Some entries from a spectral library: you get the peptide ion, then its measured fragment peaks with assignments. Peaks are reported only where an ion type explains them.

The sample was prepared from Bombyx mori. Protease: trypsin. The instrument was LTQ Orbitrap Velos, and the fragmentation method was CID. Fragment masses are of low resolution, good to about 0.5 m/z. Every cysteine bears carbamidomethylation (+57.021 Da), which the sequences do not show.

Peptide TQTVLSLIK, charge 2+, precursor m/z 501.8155
212.11 3 b_2-H2O
213.19 3 b_2-NH3
230.16 36 b_2
331.25 6 b_3
412.37 8 b_4-H2O
430.42 5 b_4
442.41 5 y_4-H2O
460.41 16 y_4
461.47 2 y_4+i
493.07 17 precursor-H2O^2
525.39 4 b_5-H2O
543.40 2 b_5
573.47 18 y_5
574.64 3 y_5+i
672.59 11 y_6
673.64 6 y_6+i
755.59 4 y_7-H2O
756.57 5 y_7-NH3
773.64 100 y_7
774.62 33 y_7+i
838.73 4 b_8-H2O
856.70 4 b_8
857.83 1 b_8+i
Confidence: 99%